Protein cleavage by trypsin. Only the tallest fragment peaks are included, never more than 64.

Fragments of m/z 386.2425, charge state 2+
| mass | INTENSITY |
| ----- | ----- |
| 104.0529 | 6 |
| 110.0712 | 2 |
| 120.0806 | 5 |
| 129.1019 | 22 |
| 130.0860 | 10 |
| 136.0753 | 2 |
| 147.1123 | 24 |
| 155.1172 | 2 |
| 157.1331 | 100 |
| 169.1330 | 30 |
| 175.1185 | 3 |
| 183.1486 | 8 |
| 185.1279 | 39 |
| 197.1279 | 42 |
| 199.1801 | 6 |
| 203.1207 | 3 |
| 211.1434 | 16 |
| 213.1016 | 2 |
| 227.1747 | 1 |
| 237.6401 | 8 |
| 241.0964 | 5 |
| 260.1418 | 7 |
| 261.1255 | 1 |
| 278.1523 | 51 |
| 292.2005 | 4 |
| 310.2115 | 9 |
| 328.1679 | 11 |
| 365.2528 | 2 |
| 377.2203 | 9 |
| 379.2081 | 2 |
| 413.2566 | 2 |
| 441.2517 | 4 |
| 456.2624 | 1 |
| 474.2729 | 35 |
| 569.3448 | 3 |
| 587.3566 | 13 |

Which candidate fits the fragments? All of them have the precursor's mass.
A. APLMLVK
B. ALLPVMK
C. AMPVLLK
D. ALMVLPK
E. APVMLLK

Option B: ALLPVMK.

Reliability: 0.99
Peak labels:
104.0529 imm. M
129.1019 y1-18
130.0860 y1-17
147.1123 y1
157.1331 a2
169.1330 PV-28 internal
183.1486 LP-28 internal
185.1279 b2
197.1279 PV internal
199.1801 LL-28 internal
211.1434 LP internal
227.1747 LL internal
237.6401 y4^2+
260.1418 y2-18
261.1255 y2-17
278.1523 y2
310.2115 LPV internal
328.1679 PVM internal
377.2203 y3
441.2517 LPVM internal
456.2624 y4-18
474.2729 y4
587.3566 y5